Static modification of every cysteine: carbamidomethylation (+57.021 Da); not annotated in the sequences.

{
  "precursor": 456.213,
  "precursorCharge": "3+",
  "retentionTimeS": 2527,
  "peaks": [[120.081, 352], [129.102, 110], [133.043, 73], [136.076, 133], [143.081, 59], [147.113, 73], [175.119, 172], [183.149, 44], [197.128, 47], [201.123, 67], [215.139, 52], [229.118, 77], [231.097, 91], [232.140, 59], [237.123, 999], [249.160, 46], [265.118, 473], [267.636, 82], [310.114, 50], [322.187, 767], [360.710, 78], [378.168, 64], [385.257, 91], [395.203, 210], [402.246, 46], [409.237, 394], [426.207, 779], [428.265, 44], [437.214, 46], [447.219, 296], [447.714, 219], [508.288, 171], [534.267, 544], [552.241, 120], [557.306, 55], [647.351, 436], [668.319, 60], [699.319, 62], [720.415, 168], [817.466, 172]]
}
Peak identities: immonium F at 120.081 | y3+ at 395.203 | y1+ at 175.119 | y4+ at 508.288 | immonium Y at 136.076 | b5+ at 552.241 | immonium C(cam) at 133.043 | y5+ at 668.319 | y2+ at 232.140 | b3+ at 310.114
Likeliest peptide: GHDLEFCLYGR (99%)
Molecular formula: C60H87N17O18S
Bonds covered: 7 of 10
Species: Homo sapiens
Neutral mass: 1365.617 Da

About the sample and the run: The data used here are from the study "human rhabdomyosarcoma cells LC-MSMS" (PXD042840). Material from Homo sapiens was analysed. Experimental condition: run type: blank. The peptides result from digestion with trypsin. Mass spectrometer Q Exactive HF, fragmentation HCD.